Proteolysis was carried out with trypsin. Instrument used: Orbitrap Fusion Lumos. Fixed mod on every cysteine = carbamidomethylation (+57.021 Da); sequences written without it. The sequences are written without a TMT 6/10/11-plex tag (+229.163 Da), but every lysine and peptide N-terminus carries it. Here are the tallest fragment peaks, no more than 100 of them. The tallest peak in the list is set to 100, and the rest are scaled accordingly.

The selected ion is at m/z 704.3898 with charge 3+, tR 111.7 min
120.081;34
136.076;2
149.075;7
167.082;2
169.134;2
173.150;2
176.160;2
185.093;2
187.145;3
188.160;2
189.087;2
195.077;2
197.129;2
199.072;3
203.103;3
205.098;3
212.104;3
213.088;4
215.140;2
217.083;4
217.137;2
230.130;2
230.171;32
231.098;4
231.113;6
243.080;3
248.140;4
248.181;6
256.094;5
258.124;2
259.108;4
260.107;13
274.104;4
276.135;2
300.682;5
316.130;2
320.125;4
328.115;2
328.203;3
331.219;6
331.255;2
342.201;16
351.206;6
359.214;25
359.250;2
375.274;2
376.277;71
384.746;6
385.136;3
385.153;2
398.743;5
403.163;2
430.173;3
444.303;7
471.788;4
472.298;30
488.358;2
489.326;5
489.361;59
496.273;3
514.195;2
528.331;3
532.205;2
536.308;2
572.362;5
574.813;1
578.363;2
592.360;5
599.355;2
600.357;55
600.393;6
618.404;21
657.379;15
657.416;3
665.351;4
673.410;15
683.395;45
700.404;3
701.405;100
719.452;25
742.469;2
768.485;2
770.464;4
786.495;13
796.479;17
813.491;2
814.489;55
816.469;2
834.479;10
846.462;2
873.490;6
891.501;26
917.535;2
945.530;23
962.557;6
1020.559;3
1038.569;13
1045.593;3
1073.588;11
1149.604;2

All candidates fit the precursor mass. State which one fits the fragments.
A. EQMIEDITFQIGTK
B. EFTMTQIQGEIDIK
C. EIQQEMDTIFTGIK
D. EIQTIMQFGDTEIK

D, that is, EIQTIMQFGDTEIK.

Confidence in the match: 99%
Annotation: 120.081 is imm F | 187.145 is TI-CO internal | 189.087 is DT-CO internal | 197.129 is TI-H2O internal | 199.072 is DT-H2O internal | 203.103 is TE-CO internal | 205.098 is FG internal | 213.088 is TE-H2O internal | 215.140 is TI internal | 217.083 is DT internal | 230.171 is tag ion | 231.098 is TE internal | 248.140 is QF-CO internal | 256.094 is GDT-H2O internal | 260.107 is MQ internal | 274.104 is GDT internal | 276.135 is QF internal | 320.125 is FGD internal | 331.219 is a1 | 359.214 is b1 | 359.250 is y1-NH3 | 376.277 is y1 | 444.303 is a2 | 472.298 is b2 | 489.361 is y2 | 572.362 is a3 | 574.813 is y8-H2O++ | 600.357 is b3 | 600.393 is y3-H2O | 618.404 is y3 | 673.410 is a4 | 683.395 is b4-H2O | 701.405 is b4 | 719.452 is y4 | 786.495 is a5 | 796.479 is b5-H2O | 814.489 is b5 | 816.469 is y5-H2O | 834.479 is y5 | 873.490 is y6-H2O | 891.501 is y6 | 917.535 is a6 | 945.530 is b6 | 1020.559 is y7-H2O | 1038.569 is y7 | 1045.593 is a7 | 1073.588 is b7 | 1149.604 is y8-NH3